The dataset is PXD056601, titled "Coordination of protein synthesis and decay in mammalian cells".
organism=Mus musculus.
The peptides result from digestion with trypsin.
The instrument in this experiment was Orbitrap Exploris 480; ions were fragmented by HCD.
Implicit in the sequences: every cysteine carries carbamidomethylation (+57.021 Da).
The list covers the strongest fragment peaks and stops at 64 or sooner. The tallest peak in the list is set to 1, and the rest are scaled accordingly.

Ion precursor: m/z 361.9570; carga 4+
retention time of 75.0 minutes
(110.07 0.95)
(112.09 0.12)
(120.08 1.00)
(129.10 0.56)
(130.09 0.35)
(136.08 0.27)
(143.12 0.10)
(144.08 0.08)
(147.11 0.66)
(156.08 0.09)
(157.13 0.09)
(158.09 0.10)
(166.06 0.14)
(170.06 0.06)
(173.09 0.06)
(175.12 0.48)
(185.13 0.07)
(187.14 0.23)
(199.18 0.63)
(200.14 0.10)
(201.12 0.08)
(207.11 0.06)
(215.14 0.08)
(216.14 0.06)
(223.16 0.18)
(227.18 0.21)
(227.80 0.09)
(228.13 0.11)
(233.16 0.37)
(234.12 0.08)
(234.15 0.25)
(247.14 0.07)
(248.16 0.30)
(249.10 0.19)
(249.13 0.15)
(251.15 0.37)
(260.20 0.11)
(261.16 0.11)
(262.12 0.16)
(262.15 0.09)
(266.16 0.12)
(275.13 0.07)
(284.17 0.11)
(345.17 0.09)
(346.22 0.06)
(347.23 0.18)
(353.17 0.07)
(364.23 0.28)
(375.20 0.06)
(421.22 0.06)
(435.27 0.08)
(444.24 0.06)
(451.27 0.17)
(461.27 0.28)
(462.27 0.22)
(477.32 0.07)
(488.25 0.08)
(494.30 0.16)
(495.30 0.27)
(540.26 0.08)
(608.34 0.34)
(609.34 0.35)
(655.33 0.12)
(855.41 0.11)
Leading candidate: ILHLLAESFHHK
Probability correct: 0.99
Modifications: none; Calculated mass: 1443.7987 Da; Error: +0.2 ppm; Matched intensity: 42%; Cleavages seen: 7 of 11; Neutral mass: 1443.799 Da; Stretches of unproven order: A6-E7, S8-H10
Peak labels: 120.08 immonium F; 110.07 immonium H; 147.11 y1; 199.18 a2; 129.10 y1-H2O; 130.09 y1-NH3; 364.23 b3; 227.18 b2; 655.33 y5; 266.16 y2-H2O; 284.17 y2; 855.41 y7; 435.27 int HLLA; 477.32 b4; 346.22 b3-H2O